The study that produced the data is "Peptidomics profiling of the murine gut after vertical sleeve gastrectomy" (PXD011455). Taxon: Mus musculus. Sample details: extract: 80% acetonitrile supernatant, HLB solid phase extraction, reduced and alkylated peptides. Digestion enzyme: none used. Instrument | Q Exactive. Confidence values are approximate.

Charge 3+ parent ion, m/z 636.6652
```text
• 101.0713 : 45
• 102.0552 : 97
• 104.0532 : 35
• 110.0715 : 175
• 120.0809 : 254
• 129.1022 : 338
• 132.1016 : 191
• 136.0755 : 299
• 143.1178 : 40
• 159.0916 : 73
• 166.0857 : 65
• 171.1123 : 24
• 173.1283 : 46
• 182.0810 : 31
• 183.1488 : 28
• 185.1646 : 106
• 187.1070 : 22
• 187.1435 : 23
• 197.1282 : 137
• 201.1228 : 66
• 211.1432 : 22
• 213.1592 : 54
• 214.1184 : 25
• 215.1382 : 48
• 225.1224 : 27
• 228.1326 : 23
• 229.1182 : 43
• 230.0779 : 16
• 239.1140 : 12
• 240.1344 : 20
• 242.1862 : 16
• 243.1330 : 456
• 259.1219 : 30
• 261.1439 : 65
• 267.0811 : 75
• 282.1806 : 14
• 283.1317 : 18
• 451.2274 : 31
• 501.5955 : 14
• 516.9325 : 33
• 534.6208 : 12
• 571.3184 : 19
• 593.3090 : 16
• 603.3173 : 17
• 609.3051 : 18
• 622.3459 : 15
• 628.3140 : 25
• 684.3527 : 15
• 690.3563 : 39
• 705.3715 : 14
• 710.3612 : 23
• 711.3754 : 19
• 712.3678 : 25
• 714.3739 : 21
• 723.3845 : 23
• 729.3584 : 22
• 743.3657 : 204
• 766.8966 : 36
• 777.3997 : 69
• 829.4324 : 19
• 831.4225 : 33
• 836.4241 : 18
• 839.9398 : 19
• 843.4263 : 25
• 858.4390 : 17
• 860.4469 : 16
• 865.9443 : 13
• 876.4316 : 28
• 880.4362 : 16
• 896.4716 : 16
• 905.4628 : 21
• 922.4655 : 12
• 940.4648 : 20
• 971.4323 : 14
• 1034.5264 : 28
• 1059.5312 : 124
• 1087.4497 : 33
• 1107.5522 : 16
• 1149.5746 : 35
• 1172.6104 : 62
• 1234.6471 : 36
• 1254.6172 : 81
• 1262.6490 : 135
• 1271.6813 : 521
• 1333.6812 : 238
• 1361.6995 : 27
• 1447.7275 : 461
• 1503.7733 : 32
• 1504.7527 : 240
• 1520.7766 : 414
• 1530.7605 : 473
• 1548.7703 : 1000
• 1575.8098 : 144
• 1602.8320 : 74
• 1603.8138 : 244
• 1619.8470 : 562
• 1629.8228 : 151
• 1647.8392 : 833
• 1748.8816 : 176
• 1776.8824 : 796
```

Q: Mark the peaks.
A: 102.0552 = immonium E | 132.1016 = y1 | 136.0755 = immonium Y | 173.1283 = int. TV-CO | 187.1070 = b2 | 201.1228 = int. TV | 229.1182 = int. VE | 243.1330 = y2-H2O | 261.1439 = y2 | 571.3184 = b5 | 743.3657 = b7 | 880.4362 = b16-NH3++ | 905.4628 = y8-NH3 | 1234.6471 = a11 | 1262.6490 = b11 | 1333.6812 = b12 | 1447.7275 = b13 | 1520.7766 = a14 | 1530.7605 = b14-H2O | 1548.7703 = b14 | 1619.8470 = a15 | 1629.8228 = b15-H2O | 1647.8392 = b15 | 1748.8816 = a16 | 1776.8824 = b16

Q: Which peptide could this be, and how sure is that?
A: SVRVEGDSRYIANTVEL (prob. 0.99)

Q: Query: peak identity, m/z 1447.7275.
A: Peak at m/z 1447.7275, assigned b13: the first 13 residues (SVRVEGDSRYIAN), charge 1+.